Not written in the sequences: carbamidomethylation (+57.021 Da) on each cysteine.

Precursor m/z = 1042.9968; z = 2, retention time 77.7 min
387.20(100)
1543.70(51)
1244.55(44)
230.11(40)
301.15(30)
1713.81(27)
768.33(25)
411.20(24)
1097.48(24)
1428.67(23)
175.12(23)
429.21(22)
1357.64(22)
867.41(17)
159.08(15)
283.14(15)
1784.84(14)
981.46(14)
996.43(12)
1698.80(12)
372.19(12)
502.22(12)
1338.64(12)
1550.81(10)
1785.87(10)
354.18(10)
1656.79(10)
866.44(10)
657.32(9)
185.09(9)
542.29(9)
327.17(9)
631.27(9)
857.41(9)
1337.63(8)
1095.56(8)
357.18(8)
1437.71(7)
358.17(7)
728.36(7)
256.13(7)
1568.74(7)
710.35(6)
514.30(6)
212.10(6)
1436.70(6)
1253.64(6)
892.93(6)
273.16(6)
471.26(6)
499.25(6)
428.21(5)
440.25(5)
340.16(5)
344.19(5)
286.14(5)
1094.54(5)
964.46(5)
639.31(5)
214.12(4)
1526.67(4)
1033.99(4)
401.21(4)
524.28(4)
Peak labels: 159.08 = b2, 175.12 = y1, 212.10 = b3-H2O, 214.12 = AAA internal, 230.11 = b3, 273.16 = a4, 283.14 = b4-H2O, 286.14 = GID internal, 301.15 = b4, 344.19 = a5, 354.18 = b5-H2O, 357.18 = AGID internal, 372.19 = b5, 387.20 = y3, 401.21 = a6, 411.20 = b6-H2O, 429.21 = b6, 502.22 = y4, 514.30 = a7, 524.28 = b7-H2O, 542.29 = b7, 631.27 = y5, 639.31 = b8-H2O, 657.32 = b8, 710.35 = b9-H2O, 728.36 = b9, 768.33 = y6, 857.41 = y15²⁺, 892.93 = y16²⁺, 996.43 = y8, 1033.99 = p-H2O²⁺, 1097.48 = y9, 1244.55 = y10, 1357.64 = y11, 1428.67 = y12, 1526.67 = y13-NH3, 1543.70 = y13, 1656.79 = y14, 1698.80 = b17, 1713.81 = y15, 1784.84 = y16
ID: SAAAAGIDALFTEVHEDPDR
Match probability: 0.99
Modifications: none
Error: -1.0 ppm
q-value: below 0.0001
Source protein: 3-deoxy-8-phosphooctulonate synthase (kdsA, Q1DDB8)
Observed mass: 2083.979 Da
Order not shown by the fragments: S1-A2, E13-V14, P18-D19

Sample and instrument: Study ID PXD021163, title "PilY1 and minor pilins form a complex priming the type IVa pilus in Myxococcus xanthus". Species of origin: Myxococcus xanthus DK 1622. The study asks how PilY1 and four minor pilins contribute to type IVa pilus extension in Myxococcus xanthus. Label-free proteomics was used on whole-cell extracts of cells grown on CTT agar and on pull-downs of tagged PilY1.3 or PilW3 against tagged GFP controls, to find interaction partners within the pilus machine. The protease used was trypsin. Spectra from Q Exactive.